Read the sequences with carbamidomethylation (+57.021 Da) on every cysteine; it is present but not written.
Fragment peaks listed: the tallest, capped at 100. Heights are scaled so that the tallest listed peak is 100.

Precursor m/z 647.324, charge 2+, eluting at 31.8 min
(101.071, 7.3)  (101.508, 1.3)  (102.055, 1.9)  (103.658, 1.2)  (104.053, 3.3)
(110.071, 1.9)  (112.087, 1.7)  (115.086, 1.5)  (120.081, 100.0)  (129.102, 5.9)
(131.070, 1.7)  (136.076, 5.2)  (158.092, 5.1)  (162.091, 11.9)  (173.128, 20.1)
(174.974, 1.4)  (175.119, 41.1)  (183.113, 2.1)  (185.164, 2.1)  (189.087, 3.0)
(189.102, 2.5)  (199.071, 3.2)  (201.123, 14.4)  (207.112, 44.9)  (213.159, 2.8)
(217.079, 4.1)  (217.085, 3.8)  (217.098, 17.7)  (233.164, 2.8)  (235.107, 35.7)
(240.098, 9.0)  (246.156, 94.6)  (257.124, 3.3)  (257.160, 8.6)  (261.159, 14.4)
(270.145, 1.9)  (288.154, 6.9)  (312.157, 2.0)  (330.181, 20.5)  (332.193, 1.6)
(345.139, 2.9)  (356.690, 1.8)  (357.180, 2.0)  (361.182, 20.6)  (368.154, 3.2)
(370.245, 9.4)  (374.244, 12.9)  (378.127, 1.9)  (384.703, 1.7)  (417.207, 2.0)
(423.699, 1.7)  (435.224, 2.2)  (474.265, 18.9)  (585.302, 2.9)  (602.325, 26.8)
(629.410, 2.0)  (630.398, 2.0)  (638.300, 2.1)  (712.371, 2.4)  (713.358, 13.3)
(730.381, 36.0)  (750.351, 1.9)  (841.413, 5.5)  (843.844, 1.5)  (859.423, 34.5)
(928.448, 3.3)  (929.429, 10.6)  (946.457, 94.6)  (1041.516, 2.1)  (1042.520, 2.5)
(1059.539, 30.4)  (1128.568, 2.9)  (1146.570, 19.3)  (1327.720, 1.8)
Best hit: FSLSEQQLDAR
Confidence: 0.99
PTMs: none
Elemental formula: C55H88N16O20
Backbone bonds with an ion: 10 of 10
Source protein: Sorting nexin-27 (SNX27, Q96L92)
Protein's organism: Homo sapiens
Measured neutral mass: 1292.633 Da
Stretches of unproven order: none
Annotation:
y1 +R	175.12
y2 +A	246.16
y3 +D	361.18
y4 +L	474.27
y5 +Q	602.33
y6 +Q	730.38
y7 +E	859.42
y8 +S	946.46
y9 +L	1059.54
y10 +S	1146.57
b2 +FS	235.11
b4 +LS	435.22
y1-17	158.09
y5-17	585.30
y6-18	712.37
y6-17	713.36
y6-18^2	356.69
y6-17^2	357.18
y7-18	841.41
y8-18	928.45
y8-17	929.43
y9-17	1042.52
y10-18	1128.57
b2-18	217.10
b3-18	330.18
b4-18	417.21
a2	207.11
SL-28 internal	173.13
SL-18 internal	183.11
SL internal	201.12
QQ internal	257.12
SLS-18 internal	270.15
SLS internal	288.15
SEQ internal	345.14
imm Q	101.07
imm E	102.06
imm R-17	112.09
imm F	120.08

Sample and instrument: Sample species: Homo sapiens. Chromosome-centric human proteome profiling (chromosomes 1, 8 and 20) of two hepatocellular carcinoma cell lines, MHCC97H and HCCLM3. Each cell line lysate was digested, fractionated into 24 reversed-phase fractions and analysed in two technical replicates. Fragmentation | HCD.